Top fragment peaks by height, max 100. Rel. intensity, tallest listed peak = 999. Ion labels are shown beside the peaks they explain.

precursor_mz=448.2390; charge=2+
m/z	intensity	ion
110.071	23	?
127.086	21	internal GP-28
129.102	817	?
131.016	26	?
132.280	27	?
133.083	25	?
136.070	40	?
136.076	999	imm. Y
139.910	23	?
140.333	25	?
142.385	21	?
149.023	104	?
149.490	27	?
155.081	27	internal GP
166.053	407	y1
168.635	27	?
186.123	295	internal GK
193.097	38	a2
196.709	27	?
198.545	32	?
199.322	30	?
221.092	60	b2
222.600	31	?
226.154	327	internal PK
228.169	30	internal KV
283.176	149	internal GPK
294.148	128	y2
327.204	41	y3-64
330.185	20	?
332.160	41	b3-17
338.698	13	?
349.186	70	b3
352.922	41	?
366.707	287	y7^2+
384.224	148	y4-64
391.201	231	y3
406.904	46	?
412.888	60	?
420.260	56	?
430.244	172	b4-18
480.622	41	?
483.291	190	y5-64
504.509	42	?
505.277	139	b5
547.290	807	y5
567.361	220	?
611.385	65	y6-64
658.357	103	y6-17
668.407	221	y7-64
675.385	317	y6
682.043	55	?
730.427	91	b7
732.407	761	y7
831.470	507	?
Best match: YGKVGPKM(ox) [99%]
Monoisotopic mass: 894.4633 Da | From protein: Pre-mRNA-splicing factor ISY1 homolog (ISY1, Q9ULR0) | Position in protein: 99-106 | Taxon: Homo sapiens | Order not shown by the fragments: V4-G5

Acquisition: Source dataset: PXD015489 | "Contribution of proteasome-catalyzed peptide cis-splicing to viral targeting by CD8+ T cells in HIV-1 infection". In terms of species, the sample is from Homo sapiens. The sample: strain: CD4.221 HLA-C*03:03 transfectant; material: B cell line cells; treatment: HIV-1 NL4-3 infection; extract: HLA class I-bound peptides (W6/32 immunoprecipitation). Was there a digestion step? No, the peptides were measured without protease treatment. The peptides were measured on Orbitrap Fusion Lumos.